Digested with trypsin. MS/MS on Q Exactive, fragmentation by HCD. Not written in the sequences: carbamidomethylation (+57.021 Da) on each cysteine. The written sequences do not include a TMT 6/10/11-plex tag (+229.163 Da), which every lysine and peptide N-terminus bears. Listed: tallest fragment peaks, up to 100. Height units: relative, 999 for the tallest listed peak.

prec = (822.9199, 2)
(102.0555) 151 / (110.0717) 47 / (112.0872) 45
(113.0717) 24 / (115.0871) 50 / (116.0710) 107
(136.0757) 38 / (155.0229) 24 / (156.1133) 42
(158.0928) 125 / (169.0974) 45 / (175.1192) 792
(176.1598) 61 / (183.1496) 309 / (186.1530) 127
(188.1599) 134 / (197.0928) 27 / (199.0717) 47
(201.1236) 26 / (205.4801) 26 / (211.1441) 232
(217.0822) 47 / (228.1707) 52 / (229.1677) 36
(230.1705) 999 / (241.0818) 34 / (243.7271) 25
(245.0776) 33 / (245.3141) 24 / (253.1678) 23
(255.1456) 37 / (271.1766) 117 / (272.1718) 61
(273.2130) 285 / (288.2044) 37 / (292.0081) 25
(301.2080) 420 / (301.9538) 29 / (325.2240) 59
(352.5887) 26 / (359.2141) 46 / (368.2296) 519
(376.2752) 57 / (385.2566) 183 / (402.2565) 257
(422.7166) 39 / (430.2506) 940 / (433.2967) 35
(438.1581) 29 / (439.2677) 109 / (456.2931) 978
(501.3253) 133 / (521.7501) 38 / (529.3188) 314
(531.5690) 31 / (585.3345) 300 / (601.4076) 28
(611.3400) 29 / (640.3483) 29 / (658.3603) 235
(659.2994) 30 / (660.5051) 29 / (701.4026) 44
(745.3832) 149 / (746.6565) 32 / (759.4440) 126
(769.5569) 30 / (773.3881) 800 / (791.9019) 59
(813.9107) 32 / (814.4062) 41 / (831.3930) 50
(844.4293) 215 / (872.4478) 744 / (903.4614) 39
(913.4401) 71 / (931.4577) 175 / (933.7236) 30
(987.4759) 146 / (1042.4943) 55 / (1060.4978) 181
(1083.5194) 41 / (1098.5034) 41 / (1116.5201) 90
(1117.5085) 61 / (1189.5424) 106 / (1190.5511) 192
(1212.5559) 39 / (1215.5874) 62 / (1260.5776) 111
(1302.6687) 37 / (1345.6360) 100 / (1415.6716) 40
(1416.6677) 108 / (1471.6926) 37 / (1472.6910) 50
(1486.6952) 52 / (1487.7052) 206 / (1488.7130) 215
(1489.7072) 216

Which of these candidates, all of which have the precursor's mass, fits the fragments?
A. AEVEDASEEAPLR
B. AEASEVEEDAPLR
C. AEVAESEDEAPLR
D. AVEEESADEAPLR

Option: A; peptide: AEVEDASEEAPLR.

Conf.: 99%
Peak labels: 102.0555 is immonium E | 112.0872 is immonium R-NH3 | 158.0928 is y1-NH3 | 169.0974 is AP internal | 175.1192 is y1 | 183.1496 is PL-CO internal | 199.0717 is SE-H2O internal | 211.1441 is PL internal | 217.0822 is SE internal | 230.1705 is tag ion | 245.0776 is ED internal | 271.1766 is y2-NH3 | 273.2130 is a1 | 288.2044 is y2 | 301.2080 is b1 | 368.2296 is y3-NH3 | 385.2566 is y3 | 402.2565 is a2 | 430.2506 is b2 | 439.2677 is y4-NH3 | 456.2931 is y4 | 501.3253 is a3 | 529.3188 is b3 | 585.3345 is y5 | 640.3483 is b4-H2O | 658.3603 is b4 | 773.3881 is b5 | 813.9107 is prec-H2O²⁺ | 814.4062 is prec-NH3²⁺ | 844.4293 is b6 | 872.4478 is y8 | 903.4614 is a7 | 913.4401 is b7-H2O | 931.4577 is b7 | 987.4759 is y9 | 1042.4943 is b8-H2O | 1060.4978 is b8 | 1098.5034 is y10-H2O | 1116.5201 is y10 | 1189.5424 is b9 | 1215.5874 is y11 | 1260.5776 is b10